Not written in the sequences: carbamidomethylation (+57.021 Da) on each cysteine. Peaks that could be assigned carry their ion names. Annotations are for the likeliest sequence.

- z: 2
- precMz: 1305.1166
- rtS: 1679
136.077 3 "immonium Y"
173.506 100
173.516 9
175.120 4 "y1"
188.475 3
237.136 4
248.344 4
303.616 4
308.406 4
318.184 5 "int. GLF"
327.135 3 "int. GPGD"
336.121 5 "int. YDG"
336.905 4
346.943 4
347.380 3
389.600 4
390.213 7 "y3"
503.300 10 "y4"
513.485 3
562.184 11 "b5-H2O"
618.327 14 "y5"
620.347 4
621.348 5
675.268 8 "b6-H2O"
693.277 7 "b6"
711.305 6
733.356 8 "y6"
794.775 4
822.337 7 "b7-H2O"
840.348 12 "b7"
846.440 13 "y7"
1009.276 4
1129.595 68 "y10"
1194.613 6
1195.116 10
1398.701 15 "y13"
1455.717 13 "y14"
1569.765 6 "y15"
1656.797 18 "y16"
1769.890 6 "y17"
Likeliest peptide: EDYDGLFISNGPGDPSVLDDLSQR (prob. 0.99)
Formula: C112H169N29O43
Theoretical neutral mass: 2608.1929 Da
Backbone bonds with an ion: 13 of 23
Source protein: Multifunctional protein URA2 (URA2, P07259)
Protein positions: 263-286
Measured neutral mass: 2608.219 Da
Residues the ladder does not order: E1-L6, P12-D14, P15-V17, S22-Q23

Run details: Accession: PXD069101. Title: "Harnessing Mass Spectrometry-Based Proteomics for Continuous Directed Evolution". The origin of the sample is Saccharomyces cerevisiae. Freeze-dried yeast cells lysed in SDS buffer with heat and sonication, SP3 trypsin digestion; nanoflow C18 reversed-phase LC (26 min gradient) on Orbitrap Fusion, DDA, label-free (MaxQuant LFQ). Experimental condition: method: nano C18 LC, Orbitrap Fusion DDA, label-free. Peptides were generated by digestion with trypsin. Acquired with HCD fragmentation.